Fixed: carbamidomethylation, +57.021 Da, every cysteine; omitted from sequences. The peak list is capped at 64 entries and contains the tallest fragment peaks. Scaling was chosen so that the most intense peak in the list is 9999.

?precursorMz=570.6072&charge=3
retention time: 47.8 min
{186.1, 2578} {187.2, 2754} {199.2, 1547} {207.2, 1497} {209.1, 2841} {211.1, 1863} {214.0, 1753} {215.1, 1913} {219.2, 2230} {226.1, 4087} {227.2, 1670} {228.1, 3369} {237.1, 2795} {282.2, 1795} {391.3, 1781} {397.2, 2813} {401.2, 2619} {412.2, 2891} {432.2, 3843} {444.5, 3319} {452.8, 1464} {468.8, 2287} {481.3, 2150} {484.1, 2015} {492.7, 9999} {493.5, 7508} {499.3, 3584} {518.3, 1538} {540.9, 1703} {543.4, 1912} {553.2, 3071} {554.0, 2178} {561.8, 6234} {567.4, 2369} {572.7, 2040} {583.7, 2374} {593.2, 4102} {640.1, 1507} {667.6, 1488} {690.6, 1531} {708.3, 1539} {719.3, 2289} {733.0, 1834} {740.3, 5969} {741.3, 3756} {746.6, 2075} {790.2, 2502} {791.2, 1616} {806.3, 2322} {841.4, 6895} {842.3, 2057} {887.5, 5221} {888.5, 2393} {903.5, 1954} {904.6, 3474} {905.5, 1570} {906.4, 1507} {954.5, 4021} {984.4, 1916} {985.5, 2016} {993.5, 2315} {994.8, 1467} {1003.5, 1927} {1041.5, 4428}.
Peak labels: y3 = 432.2, y6 = 719.3, y7 = 790.2, y8 = 887.5, y8(2+) = 444.5, y9 = 984.4, y9(2+) = 492.7, b2 = 228.1, b7(2+) = 412.2, b12(2+) = 640.1, b2-17 = 211.1, b6-18 = 708.3, y7 isotope = 791.2, y8 isotope = 888.5
Candidate peptides:
1) VQPQWSPPAGTEPCR	very high
Molecular formula: C74H112N22O23S | Calculated mass: 1708.7991 Da | Precursor error: +0.4 ppm | Explained intensity: 25% | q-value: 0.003 | Order taken from the database: V1-Q2, P3-S6, G10-E12, P13-R15

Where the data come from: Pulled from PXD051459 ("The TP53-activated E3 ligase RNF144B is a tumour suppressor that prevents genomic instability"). The origin of the sample is Mus musculus. Experimental condition: material: oncogene-expressing (E1A, HRas G12V) mouse embryonic fibroblasts; genotype: Rnf144b knockdown (shRNA); medium: DMEM with 10% FBS. Cleavage enzyme: trypsin. MS2 spectra: HCD, acquired on Orbitrap Eclipse. Expect fragment mass errors of up to 0.5 m/z.